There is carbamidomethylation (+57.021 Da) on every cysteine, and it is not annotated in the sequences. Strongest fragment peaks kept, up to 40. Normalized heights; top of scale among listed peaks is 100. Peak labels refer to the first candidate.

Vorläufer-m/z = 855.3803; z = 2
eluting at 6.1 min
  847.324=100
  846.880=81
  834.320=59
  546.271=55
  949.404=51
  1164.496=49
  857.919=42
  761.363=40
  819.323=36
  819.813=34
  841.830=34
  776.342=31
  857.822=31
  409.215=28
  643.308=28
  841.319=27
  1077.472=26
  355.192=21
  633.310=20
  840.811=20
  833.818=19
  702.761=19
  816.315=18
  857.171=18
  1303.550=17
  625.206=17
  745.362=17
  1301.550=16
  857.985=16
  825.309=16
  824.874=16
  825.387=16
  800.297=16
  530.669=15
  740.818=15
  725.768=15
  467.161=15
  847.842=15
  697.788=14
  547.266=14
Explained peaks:
949.404 → y8
1077.472 → y9
1164.496 → y10
1301.550 → y11
776.342 → y13++
409.215 → b4
546.271 → b5
633.310 → b6
761.363 → b7
1303.550 → b12-NH3
846.880 → prec-NH3++
Proposed sequence: GTHLHSQPSCSQQSR (confidence 85%)
Mods: only the fixed ones
Elemental formula: C67H108N26O25S
Theoretical neutral mass: 1708.7700 Da
Error: -14.0 ppm
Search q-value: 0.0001
Cleavage: one end was not made by the enzyme
Order taken from the database: G1-T2, H3-L4, P8-R15

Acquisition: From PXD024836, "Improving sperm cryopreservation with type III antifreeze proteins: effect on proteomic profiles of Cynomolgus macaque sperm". Sample details: organism: Macaca fascicularis; material: sperm. Proteins were digested with trypsin. The measurements were made on timsTOF Pro.